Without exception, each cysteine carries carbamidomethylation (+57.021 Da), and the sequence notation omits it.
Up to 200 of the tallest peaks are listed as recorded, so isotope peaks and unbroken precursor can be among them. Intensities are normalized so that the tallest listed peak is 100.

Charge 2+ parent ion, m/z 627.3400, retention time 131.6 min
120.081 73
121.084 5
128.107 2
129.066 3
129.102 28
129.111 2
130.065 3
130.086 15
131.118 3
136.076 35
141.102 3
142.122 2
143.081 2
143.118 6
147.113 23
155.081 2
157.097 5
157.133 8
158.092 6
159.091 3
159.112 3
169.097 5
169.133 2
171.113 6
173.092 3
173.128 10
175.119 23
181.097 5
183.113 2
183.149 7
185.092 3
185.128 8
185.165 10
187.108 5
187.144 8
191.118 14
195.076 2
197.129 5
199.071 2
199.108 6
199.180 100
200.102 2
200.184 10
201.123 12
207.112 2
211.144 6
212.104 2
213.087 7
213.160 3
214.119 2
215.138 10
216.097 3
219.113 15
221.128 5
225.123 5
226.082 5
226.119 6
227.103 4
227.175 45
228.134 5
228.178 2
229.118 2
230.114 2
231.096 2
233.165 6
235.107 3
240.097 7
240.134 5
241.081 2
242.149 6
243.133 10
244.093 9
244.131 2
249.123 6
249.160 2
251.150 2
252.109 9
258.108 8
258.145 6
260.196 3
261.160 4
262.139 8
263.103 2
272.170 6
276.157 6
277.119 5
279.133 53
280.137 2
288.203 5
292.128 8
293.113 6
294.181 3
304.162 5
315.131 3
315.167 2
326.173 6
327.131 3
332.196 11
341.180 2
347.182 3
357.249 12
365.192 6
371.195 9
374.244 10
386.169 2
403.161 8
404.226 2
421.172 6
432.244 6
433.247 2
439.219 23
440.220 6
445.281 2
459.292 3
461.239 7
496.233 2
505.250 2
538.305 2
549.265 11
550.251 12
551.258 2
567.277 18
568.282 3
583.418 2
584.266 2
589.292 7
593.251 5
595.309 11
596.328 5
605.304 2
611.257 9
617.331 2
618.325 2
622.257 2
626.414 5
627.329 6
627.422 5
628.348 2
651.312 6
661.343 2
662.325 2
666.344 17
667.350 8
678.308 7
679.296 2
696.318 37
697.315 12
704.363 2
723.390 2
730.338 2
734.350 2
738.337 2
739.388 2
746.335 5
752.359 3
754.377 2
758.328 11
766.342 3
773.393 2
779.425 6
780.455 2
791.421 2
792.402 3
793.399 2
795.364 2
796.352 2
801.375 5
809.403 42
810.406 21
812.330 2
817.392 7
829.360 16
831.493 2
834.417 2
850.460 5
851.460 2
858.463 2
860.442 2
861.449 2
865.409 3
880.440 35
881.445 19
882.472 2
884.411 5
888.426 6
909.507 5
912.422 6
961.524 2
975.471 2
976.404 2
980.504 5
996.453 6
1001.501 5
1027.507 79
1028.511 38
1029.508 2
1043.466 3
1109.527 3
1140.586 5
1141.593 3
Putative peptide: LIFAIEQYEK 0.99
Molecular formula: C60H92N12O17; Theoretical neutral mass: 1252.6703 Da; Protein: Fanconi anemia group I protein (FANCI, Q9NVI1); Position in protein: 1253-1262; Measured neutral mass: 1252.665 Da; Order taken from the database: none
Peaks accounted for: a2 (199.180); y8 (1027.507); imm(F) (120.081); b2 (227.175); y6 (809.403); y8 M+1 (1028.511); y5 (696.318); y7 (880.440); imm(Y) (136.076); y1-H2O (129.102); y1 (147.113); y3 (439.219); y6 M+1 (810.406); y7 M+1 (881.445); y4 (567.277); y1-NH3 (130.086); internal-FA (219.113); internal-FA-CO (191.118); y4-NH3 (550.251); y5 M+1 (697.315); y4-H2O (549.265); internal-IFA (332.196); internal-IE-CO (215.138); internal-IE (243.133); a2 M+1 (200.184); b3 (374.244); internal-IEQ (371.195); internal-EQY-H2O (403.161); internal-EQ (258.108); internal-QY (292.128); internal-AI (185.128); internal-AI-CO (157.133); internal-EQ-H2O (240.097); internal-FAIE (461.239); y5-H2O (678.308); y2-H2O (258.145); y3 M+1 (440.220); internal-IF-CO (233.165); y2 (276.157); internal-EQY (421.172); internal-YE (293.113); y9 (1140.586); imm(F) M+1 (121.084); internal-IE-H2O (225.123); internal-IF (261.160); y9 M+1 (1141.593); y4 M+1 (568.282); b4 (445.281); y4-NH3 M+1 (551.258); y5-NH3 (679.296); y8-H2O^2 (505.250); internal-EQ-CO (230.114); b2 M+1 (228.178); y8 M+2 (1029.508)

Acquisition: Source species: Homo sapiens. Sample details: run type: fraction series; strain: HEK293; material: cells; dose: 250 µg peptide; fraction: 03. Fragmentation | HCD.